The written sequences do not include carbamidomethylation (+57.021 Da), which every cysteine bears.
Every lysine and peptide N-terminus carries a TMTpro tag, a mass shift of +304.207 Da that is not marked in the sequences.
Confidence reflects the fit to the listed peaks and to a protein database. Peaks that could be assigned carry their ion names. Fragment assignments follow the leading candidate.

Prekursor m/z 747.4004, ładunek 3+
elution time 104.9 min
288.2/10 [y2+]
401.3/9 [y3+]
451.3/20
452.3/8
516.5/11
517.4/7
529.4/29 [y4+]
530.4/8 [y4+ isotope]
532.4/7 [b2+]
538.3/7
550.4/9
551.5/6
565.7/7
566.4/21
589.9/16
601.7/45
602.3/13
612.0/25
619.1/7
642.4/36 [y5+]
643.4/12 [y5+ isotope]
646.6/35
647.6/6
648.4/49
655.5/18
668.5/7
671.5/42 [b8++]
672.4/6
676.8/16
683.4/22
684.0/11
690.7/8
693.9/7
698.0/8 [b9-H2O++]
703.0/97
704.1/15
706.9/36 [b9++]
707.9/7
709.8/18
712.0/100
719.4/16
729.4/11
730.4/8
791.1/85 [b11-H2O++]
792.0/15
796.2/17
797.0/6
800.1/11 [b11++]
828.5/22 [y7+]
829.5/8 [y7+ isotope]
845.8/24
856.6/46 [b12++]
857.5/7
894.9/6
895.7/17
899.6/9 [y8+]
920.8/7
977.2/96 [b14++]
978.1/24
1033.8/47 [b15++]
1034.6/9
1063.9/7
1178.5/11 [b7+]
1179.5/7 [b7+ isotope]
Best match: NIWDSEEYASVLQLLR (probable)
Modified residues: only the fixed ones; Share of listed intensity explained: 40%; Bonds covered: 9 of 15; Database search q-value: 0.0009; Protein match: Origin recognition complex subunit 3 (ORC3, Q9UBD5); Taxon: Homo sapiens

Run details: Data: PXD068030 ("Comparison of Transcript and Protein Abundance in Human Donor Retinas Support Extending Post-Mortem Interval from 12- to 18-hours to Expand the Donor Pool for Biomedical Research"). The origin of the sample is Homo sapiens. Recorded for this sample: material: retina (macular punch inferior to fovea); mixed in multiplex: post-mortem interval 12 h and 18 h, 7 donors; fraction: high pH fraction 31% acetonitrile. Digestion was done with trypsin. The peptide ions were fragmented by CID; the mass spectrometer was Orbitrap Eclipse. Expect fragment mass errors of up to 0.5 m/z.